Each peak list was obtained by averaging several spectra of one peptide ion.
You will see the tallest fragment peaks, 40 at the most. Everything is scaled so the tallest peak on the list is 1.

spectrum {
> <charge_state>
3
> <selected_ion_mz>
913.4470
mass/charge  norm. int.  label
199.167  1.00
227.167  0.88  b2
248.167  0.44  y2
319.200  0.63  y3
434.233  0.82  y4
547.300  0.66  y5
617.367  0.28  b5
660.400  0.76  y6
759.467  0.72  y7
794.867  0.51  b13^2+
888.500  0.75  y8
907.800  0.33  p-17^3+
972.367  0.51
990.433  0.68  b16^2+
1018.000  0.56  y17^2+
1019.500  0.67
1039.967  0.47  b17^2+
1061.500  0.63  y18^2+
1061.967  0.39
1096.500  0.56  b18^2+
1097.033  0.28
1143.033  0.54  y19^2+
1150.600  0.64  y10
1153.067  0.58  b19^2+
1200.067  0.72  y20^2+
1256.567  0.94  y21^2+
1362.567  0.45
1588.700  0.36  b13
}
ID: LILNYSPRDEEEEMMEVLLDATK
Assignment confidence: 99%
Formula: C118H192N28O42S2; Share of listed intensity explained: 80%; Cleavages seen: 13 of 22; Stretches of unproven order: P7-E13, T22-K23

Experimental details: This sample is of Rattus norvegicus origin. Which fragmentation method? CID.